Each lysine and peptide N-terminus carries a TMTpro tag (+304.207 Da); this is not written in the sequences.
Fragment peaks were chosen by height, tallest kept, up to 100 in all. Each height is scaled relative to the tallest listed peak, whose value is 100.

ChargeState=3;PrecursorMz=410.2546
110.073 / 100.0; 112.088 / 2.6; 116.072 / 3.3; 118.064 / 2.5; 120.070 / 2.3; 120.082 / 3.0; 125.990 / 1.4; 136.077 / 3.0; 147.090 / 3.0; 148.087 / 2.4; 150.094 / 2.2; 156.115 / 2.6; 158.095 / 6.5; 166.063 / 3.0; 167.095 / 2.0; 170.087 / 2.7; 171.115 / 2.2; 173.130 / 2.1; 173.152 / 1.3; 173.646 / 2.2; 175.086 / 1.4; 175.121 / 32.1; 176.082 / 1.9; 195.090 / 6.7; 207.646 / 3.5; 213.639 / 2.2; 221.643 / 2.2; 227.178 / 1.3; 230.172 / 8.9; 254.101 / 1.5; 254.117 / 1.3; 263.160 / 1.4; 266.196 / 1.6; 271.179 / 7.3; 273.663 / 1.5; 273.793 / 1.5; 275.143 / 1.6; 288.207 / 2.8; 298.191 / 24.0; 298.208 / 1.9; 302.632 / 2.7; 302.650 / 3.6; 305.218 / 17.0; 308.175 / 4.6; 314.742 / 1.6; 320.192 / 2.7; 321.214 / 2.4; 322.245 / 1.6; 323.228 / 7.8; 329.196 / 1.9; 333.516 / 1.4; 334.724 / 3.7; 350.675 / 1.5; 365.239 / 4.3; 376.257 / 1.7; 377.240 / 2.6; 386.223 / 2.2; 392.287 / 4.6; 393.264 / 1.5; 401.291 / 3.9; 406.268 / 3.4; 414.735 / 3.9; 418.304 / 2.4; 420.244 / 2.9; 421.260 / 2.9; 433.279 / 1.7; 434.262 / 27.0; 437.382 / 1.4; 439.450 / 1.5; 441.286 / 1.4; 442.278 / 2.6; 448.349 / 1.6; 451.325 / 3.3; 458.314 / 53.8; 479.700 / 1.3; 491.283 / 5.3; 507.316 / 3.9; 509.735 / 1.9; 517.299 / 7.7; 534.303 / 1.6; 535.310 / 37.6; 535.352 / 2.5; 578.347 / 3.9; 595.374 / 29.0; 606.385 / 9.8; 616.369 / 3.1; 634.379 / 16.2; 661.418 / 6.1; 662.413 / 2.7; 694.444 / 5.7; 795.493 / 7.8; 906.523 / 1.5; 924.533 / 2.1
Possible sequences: {"ETVHGLLR": "99%"}
Elemental formula: C48[13C]7H94N14[15N]2O15
Precursor error: +13.0 ppm
Bond coverage: 7 of 7
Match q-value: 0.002
Source protein: Neural cell adhesion molecule L1-like protein (Chl1, P70232)
Location: 836-843
Organism: Mus musculus
Neutral mass: 1227.742 Da
Stretches of unproven order: none
Peak labels: y1 = 175.121 | y2 = 288.207 | y3 = 401.291 | y4 = 458.314 | y5 = 595.374 | y5^2 = 298.191 | y6 = 694.444 | y7 = 795.493 | b1 = 434.262 | b2 = 535.310 | b3 = 634.379 | b4^2 = 386.223 | b5^2 = 414.735 | y1-17 = 158.095 | y2-17 = 271.179 | y4-17 = 441.286 | y5-17 = 578.347 | b2-18 = 517.299 | b3-18 = 616.369 | a1 = 406.268 | a2 = 507.316 | a3 = 606.385 | internal-HG-28 = 167.095 | internal-GL = 171.115 | internal-HG = 195.090 | internal-LL = 227.178 | internal-HGL = 308.175 | internal-HGLL = 421.260 | H immonium = 110.073 | R-17 immonium = 112.088 | tag ion = 305.218

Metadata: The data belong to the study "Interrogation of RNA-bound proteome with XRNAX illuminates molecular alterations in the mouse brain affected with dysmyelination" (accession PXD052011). The sample comes from Mus musculus. Sample conditions: material: whole brain. Digestion was done with trypsin. Fragmentation: HCD; instrument: Q Exactive HF-X.